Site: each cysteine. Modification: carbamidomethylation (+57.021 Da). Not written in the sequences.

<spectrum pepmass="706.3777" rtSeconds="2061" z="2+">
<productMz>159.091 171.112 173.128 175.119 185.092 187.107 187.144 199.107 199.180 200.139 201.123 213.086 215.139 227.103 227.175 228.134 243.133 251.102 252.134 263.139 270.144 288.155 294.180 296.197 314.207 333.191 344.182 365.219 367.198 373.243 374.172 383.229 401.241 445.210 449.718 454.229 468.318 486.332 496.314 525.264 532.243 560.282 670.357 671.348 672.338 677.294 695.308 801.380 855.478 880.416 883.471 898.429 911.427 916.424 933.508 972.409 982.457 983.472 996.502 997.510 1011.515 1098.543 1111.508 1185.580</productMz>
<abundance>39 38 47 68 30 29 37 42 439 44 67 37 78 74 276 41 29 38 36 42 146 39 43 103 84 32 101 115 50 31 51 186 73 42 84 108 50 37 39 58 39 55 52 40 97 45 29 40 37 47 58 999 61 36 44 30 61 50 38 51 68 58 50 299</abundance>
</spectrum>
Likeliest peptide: LLSSIPEFASYGK
Estimated confidence: 0.99
Alternative assignments: -
PTMs: none
Elemental formula: C66H102N14O20
Theoretical neutral mass: 1410.7395 Da
Explained intensity: 70%
Bonds covered: 9 of 12
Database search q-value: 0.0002
Precursor neutral mass: 1410.741 Da
Peak labels: y3 (367.198) | y4 (454.229) | y5 (525.264) | y6 (672.338) | y7 (801.380) | y8 (898.429) | y8++ (449.718) | y9 (1011.515) | y10 (1098.543) | y11 (1185.580) | b2 (227.175) | b3 (314.207) | b4 (401.241) | y2-NH3 (187.107) | y8-H2O (880.416) | b3-H2O (296.197) | b4-H2O (383.229) | b5-H2O (496.314) | a2 (199.180) | a4 (373.243) | LS-CO internal (173.128) | PE-CO internal (199.107) | LS internal (201.123) | PE internal (227.103) | SY internal (251.102) | LSS-H2O internal (270.144) | LSS internal (288.155) | PEF internal (374.172) | PEFA internal (445.210) | PEFAS internal (532.243)

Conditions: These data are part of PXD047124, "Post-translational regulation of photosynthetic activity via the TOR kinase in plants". In terms of species, the sample is from Nicotiana benthamiana. The peptides result from digestion with trypsin. Fragmentation: HCD; instrument: Q Exactive.